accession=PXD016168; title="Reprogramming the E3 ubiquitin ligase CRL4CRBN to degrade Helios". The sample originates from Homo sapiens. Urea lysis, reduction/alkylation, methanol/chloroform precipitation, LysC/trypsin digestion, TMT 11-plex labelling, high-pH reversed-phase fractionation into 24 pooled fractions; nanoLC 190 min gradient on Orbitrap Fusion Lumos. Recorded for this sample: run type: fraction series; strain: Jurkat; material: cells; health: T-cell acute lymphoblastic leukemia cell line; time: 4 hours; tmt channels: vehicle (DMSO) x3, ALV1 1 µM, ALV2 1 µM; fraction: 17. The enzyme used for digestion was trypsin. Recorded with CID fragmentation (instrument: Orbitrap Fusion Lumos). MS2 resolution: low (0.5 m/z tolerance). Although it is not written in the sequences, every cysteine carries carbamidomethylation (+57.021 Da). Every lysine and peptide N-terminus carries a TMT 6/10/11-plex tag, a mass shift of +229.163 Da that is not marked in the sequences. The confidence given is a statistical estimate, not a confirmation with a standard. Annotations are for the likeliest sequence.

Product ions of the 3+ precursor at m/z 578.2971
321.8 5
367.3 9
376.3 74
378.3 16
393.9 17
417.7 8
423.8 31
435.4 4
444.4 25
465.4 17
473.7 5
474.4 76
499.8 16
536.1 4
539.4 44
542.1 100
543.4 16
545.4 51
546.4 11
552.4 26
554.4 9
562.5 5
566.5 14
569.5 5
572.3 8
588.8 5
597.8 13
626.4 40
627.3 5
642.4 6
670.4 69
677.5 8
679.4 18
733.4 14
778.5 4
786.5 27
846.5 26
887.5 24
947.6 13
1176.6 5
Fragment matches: 474.4 -> b7^2+, 376.3 -> y1, 670.4 -> b10-18^2+, 545.4 -> b8-18^2+ or a4, 539.4 -> y2, 626.4 -> y3, 423.8 -> b6^2+, 786.5 -> y4, 846.5 -> b6, 444.4 -> y5^2+, 887.5 -> y5, 679.4 -> b10^2+, 393.9 -> y4^2+, 465.4 -> b7-18^2+, 733.4 -> b5, 597.8 -> b9^2+, 947.6 -> b7, 554.4 -> b8^2+, 367.3 -> b5^2+, 1176.6 -> b9-18, 588.8 -> b9-18^2+, 627.3 -> y3 isotope, 435.4 -> y5-18^2+
Candidate peptides: {"SGAQCITCSYK": 0.99}
Elemental formula: C67[13C]8H123N17[15N]2O23S2; Theoretical neutral mass: 1731.8690 Da; Precursor mass error: +0.3 ppm; Bonds covered: 6 of 10; Source protein: FACT complex subunit SSRP1 (SSRP1, Q08945); Position in protein: 336-346; Residues the ladder does not order: S1-C5